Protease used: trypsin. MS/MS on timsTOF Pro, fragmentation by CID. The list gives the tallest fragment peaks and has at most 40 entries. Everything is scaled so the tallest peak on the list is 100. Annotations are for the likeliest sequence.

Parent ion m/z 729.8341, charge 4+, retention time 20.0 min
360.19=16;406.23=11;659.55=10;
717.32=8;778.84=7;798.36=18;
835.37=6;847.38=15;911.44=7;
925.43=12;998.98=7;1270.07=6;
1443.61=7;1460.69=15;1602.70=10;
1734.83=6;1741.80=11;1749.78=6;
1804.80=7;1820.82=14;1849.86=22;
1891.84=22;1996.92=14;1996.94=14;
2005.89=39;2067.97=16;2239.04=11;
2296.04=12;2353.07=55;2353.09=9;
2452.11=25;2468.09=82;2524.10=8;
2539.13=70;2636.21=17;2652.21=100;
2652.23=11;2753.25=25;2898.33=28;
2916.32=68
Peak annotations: 406.23 (y4), 798.36 (y7), 911.44 (y8), 1849.86 (y17), 925.43 (y17^2), 1996.94 (y18), 998.98 (y18^2), 2067.97 (y19), 2239.04 (y21), 2296.04 (y22), 2353.07 (y23), 2468.09 (y24), 2539.13 (y25), 1270.07 (y25^2), 2652.23 (y26), 2753.25 (y27), 1602.70 (b16), 1749.78 (b17), 1820.82 (b18), 1891.84 (b19), 2005.89 (b20), 360.19 (b3-H2O), 717.32 (b8-H2O), 2916.32 (prec)
Suggested sequence: YTLADGGGNAFDVAVIFAANINYDTGTK, carrying a calcium ion in place of two protons (+37.947 Da) at an undetermined site
Conf.: high, 90%
Measured neutral mass: 2915.307 Da